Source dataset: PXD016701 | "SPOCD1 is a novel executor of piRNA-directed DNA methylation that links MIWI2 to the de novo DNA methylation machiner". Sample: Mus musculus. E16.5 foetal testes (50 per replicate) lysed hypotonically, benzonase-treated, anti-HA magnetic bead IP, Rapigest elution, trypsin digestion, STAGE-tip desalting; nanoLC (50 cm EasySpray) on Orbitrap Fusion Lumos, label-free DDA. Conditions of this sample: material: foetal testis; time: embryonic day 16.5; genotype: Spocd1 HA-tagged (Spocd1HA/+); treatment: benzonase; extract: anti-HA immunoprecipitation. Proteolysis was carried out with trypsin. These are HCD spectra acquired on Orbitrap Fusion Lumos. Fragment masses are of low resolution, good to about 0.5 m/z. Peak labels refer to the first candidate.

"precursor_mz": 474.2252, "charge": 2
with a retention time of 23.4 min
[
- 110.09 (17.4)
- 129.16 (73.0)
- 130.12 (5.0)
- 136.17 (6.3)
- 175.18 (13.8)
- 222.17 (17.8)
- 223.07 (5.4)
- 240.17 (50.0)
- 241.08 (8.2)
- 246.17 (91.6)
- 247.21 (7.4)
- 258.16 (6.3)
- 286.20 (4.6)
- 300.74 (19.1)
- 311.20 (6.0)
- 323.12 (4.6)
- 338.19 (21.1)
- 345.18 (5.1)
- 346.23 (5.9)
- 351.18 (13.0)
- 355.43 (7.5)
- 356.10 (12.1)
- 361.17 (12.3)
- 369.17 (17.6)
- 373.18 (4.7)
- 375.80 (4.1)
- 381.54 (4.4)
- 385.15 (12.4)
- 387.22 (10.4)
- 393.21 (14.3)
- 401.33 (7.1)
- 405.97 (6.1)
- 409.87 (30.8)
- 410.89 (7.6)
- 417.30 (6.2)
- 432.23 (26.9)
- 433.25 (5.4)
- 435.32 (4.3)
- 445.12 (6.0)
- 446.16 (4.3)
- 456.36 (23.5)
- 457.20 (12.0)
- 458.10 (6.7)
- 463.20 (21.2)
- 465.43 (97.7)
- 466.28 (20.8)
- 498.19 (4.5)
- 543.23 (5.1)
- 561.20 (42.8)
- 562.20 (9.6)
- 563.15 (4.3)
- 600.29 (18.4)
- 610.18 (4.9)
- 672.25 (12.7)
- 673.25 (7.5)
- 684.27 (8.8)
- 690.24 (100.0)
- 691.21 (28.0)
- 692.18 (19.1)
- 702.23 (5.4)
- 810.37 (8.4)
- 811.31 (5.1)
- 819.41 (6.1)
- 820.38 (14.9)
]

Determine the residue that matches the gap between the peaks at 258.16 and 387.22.
The residue mass of glutamate (E) is 129.04, which matches the gap of 129.06.

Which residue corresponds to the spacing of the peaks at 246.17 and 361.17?
The spacing comes out at 115.00. That corresponds to aspartate (D), residue mass 115.03.

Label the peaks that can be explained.
ion	m/z
y1 +R	175.18
y2 +A	246.17
y3 +D	361.17
y4 +A	432.23
y5 +E	561.20
y6 +E	690.24
y7++ +K	409.87
b2 +EK	258.16
b3 +E	387.22
b6 +EAD	702.23
y5-H2O	543.23
y6-H2O	672.25
b2-H2O	240.17
b3-H2O	369.17
b4-H2O	498.19
b6-H2O	684.27
prec-H2O++	465.43
y4 M+1	433.25
y5 M+1	562.20
y6 M+1	691.21

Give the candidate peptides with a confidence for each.
* EKEEADAR [99%]